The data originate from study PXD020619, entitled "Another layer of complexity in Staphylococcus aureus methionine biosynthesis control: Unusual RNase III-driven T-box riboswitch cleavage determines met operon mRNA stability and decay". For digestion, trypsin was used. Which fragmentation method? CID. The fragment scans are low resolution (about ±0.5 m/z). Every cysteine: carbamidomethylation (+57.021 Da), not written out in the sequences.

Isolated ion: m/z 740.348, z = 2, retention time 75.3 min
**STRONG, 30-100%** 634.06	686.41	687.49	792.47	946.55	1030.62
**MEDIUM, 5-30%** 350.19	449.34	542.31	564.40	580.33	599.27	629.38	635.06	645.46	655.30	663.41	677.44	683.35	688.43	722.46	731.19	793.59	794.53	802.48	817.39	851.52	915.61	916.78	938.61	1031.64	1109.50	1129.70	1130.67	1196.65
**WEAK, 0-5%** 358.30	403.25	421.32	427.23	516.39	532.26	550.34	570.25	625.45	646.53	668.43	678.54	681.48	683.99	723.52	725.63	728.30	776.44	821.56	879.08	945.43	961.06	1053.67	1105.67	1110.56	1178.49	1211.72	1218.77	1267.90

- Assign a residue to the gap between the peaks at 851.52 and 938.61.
  The distance between the peaks is 87.09, which fits the residue mass of serine (S), 87.03.

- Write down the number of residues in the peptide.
  15 residues.

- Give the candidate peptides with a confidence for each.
  GIISYEMGSDGTGGK[+8.0142]
Chance of being right: 0.99

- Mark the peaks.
  y5 (427.23) | b5-18 (516.39) | y6 (542.31) | y7 (629.38) | b6-18 (645.46) | y13^2+ (655.30) | b6 (663.41) | y8-18 (668.43) | y8 (686.41) | precursor-18^2+ (731.19) | b7-18 (776.44) | y9 (817.39) | b8 (851.52) | b9 (938.61) | y10 (946.55) | b10 (1053.67) | y11 (1109.50) | b11 (1110.56) | y12-18 (1178.49) | y12 (1196.65) | b12 (1211.72)